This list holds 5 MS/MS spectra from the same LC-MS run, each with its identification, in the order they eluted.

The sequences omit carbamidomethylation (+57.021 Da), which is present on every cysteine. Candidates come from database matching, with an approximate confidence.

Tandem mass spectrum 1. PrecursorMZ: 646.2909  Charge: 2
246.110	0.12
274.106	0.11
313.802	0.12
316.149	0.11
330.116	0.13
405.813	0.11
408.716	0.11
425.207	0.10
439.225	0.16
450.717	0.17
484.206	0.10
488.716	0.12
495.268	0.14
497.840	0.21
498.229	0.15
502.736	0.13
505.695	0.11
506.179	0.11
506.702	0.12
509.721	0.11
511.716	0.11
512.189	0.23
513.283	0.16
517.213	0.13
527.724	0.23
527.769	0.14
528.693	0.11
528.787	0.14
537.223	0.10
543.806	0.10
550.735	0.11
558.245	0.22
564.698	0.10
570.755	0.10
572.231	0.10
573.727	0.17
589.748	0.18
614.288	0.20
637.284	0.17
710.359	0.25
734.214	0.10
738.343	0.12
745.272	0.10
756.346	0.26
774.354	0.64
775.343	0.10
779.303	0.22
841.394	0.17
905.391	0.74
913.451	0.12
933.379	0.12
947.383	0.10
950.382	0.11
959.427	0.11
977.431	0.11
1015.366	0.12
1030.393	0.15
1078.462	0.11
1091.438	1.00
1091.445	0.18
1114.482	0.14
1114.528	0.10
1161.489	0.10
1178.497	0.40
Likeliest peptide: ISDAMNM[Oxidation]GHTAK
ID confidence: 98%
Could also be: none in contention
Mods: oxidation on M7
Bonds covered: 6 of 11
Observed mass: 1290.567 Da
Fragment annotation:
b3 316.149
y4-NH3 439.225
y9++ 488.716
y5-H2O 495.268
y5 513.283
y10-H2O++ 537.223
y11++ 589.748
precursor-CH4SO++ 614.288
precursor-H2O++ 637.284
y7-CH4SO 710.359
y7-H2O 756.346
y7 774.354
b7 779.303
y8-CH4SO 841.394
y8 905.391
y10 1091.445
y11 1178.497

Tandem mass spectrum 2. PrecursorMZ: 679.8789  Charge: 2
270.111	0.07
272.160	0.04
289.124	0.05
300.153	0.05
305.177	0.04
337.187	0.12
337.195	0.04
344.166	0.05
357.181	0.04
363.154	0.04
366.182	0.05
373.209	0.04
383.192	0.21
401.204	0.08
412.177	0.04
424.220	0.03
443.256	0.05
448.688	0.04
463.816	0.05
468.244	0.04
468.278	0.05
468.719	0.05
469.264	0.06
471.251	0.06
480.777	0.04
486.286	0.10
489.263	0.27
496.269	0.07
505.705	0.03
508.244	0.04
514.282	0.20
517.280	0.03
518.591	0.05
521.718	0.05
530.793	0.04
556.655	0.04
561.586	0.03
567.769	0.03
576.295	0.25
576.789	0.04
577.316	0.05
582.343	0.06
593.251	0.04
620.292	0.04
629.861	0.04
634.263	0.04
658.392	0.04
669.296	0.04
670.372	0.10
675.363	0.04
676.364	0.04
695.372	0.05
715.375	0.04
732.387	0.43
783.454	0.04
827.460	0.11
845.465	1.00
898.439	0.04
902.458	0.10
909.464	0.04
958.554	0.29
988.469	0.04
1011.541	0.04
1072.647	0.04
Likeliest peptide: EASLILGVSPSASK
ID confidence: 99%
Could also be: none in contention
Mods: none
Bonds covered: 7 of 13
Observed mass: 1357.743 Da
Fragment annotation:
ASL internal 272.160
y3 305.177
b4-H2O 383.192
b4 401.204
y5-H2O 471.251
a5 486.286
y5 489.263
b5-H2O 496.269
b5 514.282
y6 576.295
y7 675.363
y8 732.387
b8 783.454
y9-H2O 827.460
y9 845.465
y10 958.554

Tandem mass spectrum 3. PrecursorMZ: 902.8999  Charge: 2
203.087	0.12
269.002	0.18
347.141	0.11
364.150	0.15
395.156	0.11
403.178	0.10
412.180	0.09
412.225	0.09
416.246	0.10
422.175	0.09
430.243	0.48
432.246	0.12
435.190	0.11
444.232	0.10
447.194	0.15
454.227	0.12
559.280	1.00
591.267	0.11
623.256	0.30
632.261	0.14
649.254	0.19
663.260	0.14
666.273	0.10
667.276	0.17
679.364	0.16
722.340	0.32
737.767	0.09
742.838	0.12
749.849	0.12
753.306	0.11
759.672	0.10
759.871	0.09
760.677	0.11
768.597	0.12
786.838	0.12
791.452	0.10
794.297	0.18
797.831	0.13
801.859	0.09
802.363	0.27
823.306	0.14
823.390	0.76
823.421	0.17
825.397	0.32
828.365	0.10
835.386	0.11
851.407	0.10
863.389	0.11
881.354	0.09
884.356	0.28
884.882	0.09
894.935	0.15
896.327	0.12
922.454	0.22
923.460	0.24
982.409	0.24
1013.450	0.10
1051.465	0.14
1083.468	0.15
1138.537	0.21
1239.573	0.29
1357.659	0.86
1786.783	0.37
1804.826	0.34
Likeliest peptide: AMTDFTSEVTYEPASR
ID confidence: 99%
Could also be: none in contention
Mods: none
Bonds covered: 8 of 15
Observed mass: 1803.785 Da
Fragment annotation:
b2 203.087
TDF internal 364.150
y4-H2O 412.225
y4 430.243
y5 559.280
b6-H2O 649.254
b6 667.276
y6 722.340
y13-NH3++ 742.838
y14++ 801.859
y7 823.390
y8 922.454
y8 isotope 923.460
b9 982.409
b10 1083.468
y10 1138.537
y11 1239.573

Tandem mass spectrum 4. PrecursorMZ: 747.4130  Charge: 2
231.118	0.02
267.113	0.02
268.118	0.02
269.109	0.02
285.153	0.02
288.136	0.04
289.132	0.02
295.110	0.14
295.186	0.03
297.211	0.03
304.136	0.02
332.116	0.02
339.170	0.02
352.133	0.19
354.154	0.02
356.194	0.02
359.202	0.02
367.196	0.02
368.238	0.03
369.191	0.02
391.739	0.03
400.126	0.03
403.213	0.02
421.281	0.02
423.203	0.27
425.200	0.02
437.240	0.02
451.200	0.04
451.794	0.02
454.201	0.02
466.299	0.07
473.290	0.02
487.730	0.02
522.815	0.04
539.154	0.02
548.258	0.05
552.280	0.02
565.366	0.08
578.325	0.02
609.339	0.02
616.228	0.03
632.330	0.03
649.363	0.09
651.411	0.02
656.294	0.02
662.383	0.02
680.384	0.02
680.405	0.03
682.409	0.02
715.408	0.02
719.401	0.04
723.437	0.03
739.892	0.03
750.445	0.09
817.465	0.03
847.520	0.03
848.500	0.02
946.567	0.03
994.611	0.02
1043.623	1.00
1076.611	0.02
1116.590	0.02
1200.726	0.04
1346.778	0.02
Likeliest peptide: M[Oxidation]FGVPVVVAVNAFK
ID confidence: 99%
Could also be: none in contention
Mods: oxidation on M1
Bonds covered: 7 of 13
Observed mass: 1492.811 Da
Fragment annotation:
a2 267.113
AVN internal 285.153
b3-CH4SO 288.136
b2 295.110
b3 352.133
AVNA internal 356.194
a4 423.203
b4 451.200
PVVVA internal 466.299
b5 548.258
PVVVAV internal 565.366
y5 578.325
y6-NH3 632.330
y6 649.363
precursor-CH4SO++ 715.408
y9 946.567
y10 1043.623
y13 1346.778

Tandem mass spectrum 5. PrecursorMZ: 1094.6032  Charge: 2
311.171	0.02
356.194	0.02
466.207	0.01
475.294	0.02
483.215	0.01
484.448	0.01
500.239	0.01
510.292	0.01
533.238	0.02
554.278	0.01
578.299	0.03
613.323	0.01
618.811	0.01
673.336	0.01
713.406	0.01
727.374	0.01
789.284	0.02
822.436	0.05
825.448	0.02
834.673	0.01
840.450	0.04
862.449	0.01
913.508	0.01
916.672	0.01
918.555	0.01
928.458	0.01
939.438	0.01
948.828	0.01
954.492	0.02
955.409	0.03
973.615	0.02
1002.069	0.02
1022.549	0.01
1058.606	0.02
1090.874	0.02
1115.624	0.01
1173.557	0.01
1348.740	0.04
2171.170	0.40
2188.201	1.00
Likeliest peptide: QGGLGSINIPLLADLNHQISK
ID confidence: 90%
Could also be: none in contention
Mods: none
Bonds covered: 8 of 20
Observed mass: 2187.192 Da
Fragment annotation:
b4 356.194
y4 475.294
b6-NH3 483.215
b6 500.239
b7 613.323
b8 727.374
b9-H2O 822.436
b9 840.450
y8 954.492
y19++ 1002.069
y12 1348.740
precursor 2188.201

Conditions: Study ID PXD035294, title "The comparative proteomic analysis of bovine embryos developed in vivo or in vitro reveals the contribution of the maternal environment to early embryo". Organism: Bos taurus. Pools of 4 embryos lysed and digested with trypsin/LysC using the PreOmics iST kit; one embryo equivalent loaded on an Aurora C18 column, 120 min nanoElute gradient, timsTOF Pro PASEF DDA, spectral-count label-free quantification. Experimental condition: material: pool of 4 embryos; time: 4-6 cell stage. The digestion used trypsin. Mass spectrometer: timsTOF.